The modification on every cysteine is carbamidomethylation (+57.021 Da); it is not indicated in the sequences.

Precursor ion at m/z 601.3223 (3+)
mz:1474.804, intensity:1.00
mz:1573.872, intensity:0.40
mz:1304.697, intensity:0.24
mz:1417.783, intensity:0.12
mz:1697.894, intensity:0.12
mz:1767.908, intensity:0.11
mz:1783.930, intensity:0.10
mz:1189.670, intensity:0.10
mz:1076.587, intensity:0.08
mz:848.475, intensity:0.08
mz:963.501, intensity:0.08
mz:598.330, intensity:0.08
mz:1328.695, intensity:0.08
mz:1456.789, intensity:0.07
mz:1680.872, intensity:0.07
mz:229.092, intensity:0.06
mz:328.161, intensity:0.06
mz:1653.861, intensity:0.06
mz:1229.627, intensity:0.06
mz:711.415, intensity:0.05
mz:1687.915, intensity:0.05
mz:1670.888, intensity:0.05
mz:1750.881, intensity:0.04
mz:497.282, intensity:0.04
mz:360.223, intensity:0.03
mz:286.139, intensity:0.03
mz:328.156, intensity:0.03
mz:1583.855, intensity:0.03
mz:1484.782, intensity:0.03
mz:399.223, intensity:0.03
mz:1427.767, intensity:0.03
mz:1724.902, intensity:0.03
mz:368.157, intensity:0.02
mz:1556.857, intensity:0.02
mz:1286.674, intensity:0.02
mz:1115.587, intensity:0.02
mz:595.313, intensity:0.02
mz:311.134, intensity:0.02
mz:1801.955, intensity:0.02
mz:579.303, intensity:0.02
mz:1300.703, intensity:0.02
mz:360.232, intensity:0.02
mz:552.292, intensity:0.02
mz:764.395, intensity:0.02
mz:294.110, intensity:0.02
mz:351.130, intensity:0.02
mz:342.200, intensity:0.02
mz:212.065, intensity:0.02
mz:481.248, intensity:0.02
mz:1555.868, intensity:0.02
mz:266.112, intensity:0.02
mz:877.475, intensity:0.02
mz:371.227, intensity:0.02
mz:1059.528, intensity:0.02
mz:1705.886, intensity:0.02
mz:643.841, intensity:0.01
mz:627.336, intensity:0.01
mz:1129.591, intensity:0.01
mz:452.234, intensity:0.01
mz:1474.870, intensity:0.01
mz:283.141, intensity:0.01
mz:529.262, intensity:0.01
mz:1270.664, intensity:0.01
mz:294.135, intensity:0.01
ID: NNVGLDLLDHLTHNVK (confidence 99%)
Mods: none | Error: -1.8 ppm | Intensity explained: 70% | Bonds covered: 13 of 15 | Protein: 4-hydroxyphenylpyruvate dioxygenase (CCNA_02616, A0A0H3CB33) | Organism: Caulobacter vibrioides | Neutral mass: 1800.945 Da
Ions assigned: {"212.065": "b2-NH3", "229.092": "b2", "286.139": "int(GLD)", "311.134": "b3-NH3", "328.161": "b3", "342.200": "int(LDL)", "360.223": "y3", "368.157": "b4-NH3", "399.223": "int(GLDL)", "497.282": "y4", "598.330": "y5", "643.841": "y11-H2O(2+)", "711.415": "y6", "848.475": "y7", "963.501": "y8", "1076.587": "y9", "1189.670": "y10", "1304.697": "y11", "1417.783": "y12", "1456.789": "y13-H2O", "1474.804": "y13", "1555.868": "y14-H2O", "1556.857": "y14-NH3", "1573.872": "y14", "1670.888": "y15-NH3", "1687.915": "y15", "1801.955": "p"}

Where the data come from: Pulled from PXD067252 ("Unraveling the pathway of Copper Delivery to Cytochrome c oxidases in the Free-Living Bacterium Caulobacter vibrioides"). Species: Caulobacter vibrioides NA1000. Sample details: strain: NA1000; material: whole cells. Enzyme used for proteolysis: trypsin. MS used: timsTOF Pro.